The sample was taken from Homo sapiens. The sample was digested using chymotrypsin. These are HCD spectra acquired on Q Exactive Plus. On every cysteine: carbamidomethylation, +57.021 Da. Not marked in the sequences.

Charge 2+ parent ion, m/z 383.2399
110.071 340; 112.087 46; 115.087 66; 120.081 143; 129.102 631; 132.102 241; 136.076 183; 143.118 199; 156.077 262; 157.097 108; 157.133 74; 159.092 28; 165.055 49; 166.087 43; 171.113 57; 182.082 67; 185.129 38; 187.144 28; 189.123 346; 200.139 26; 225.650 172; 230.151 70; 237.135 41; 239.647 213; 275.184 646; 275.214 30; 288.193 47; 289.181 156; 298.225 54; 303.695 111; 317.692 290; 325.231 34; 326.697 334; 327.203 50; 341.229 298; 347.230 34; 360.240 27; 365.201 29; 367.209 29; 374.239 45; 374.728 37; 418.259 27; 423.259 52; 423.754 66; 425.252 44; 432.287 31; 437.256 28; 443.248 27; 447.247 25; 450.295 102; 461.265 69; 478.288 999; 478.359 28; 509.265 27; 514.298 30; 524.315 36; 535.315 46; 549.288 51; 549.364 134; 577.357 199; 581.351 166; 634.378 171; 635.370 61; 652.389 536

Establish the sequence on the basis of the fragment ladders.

From precursor m/z 383.2399 and charge 2+, the neutral mass comes to 764.465 Da.

y series, reading in from the C-terminus, initial value water plus a proton (19.018):
y1 132.102: +113.084 = L/I
y2 189.123: +57.021 = G
y3 288.193: +99.070 = V
y4 425.252: +137.059 = H
y5 581.351: +156.099 = R
y6 652.389: +71.038 = A
The whole peptide (MH+) lies 113.08 above the last y ion, matching L/I

Series: b; read from: N-terminus; start: a proton (1.007):
b2 185.129: +184.122 = a gap consistent with A + L/I
b3 341.229: +156.100 = R
b4 478.288: +137.059 = H
b5 577.357: +99.069 = V
b6 634.378: +57.021 = G
The last b ion falls 113.08 short of MH+ minus water, which corresponds to L/I

For the matched peptide, LARHVGL, the calculated mass is 764.466 Da. Telling L from I takes more than these masses.

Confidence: 99%
Fragment ions: 478.29 b4, 129.10 VG-CO internal, 652.39 y6, 189.12 y2, 110.07 H immonium, 326.70 y6^2, 341.23 b3, 317.69 b6^2, 132.10 y1, 239.65 b4^2, 577.36 b5, 634.38 b6, 581.35 y5, 289.18 b5^2, 549.36 a5, 157.10 VG internal, 450.30 a4, 157.13 a2, 461.27 b4-NH3, 171.11 y2-H2O, 288.19 y3, 112.09 R-NH3 immonium, 374.24 parent-H2O^2, 425.25 y4, 237.14 HV internal, 185.13 b2, 374.73 parent-NH3^2